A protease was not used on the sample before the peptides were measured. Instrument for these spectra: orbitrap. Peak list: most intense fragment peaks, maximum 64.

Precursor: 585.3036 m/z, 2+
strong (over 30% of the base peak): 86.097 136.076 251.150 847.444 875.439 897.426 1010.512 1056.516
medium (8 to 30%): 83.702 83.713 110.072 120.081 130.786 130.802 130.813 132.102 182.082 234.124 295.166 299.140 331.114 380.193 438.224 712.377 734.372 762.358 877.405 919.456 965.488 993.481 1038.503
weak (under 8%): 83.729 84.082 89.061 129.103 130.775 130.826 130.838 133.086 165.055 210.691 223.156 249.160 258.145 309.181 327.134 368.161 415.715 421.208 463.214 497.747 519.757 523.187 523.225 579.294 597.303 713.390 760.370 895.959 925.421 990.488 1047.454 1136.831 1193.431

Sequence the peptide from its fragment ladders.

The precursor at m/z 585.3036 with charge 2+ has a neutral mass of 1168.593 Da.

With water plus a proton (19.018) as the starting point, the y ladder from the C-terminus reads:
y1 132.102: +113.084 = L/I
y2 295.166: +163.064 = Y
y ion 919.456: +624.290 = an unresolved gap
y ion 1056.516: +137.060 = H
From the final y ion to the whole peptide (MH+): 113.08 = L/I

For the b series, read from the N-terminus and start from a proton (1.007):
b2 251.150: +250.143 = a gap that may be H + L/I (this step gives no order)
b3 380.193: +129.043 = E
b ion 712.377: +332.184 = an unresolved gap
b ion 875.439: +163.062 = Y
b ion 1038.503: +163.064 = Y
(MH+ - H2O) less the final b ion: 113.09 = L/I

From these steps alone: LHE{332.184}YYL. I and L are not distinguished.

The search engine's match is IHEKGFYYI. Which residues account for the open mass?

332.184 = KGF (calculated 332.185)
Calculated mass 1168.592 Da; observed 1168.593 Da.

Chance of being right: 0.99
Annotation:
m/z 1010.512: a_8
m/z 136.076: imm(Y)
m/z 847.444: a_7
m/z 1056.516: y_8
m/z 875.439: b_7
m/z 86.097: imm(L/I)
m/z 251.150: b_2
m/z 295.166: y_2
m/z 132.102: y_1
m/z 1038.503: b_8
m/z 380.193: b_3
m/z 120.081: imm(F)
m/z 110.072: imm(H)
m/z 712.377: b_6
m/z 919.456: y_7
m/z 438.224: b_7^2
m/z 84.082: imm(K-17)
m/z 519.757: b_8^2
m/z 368.161: internal GFY
m/z 223.156: a_2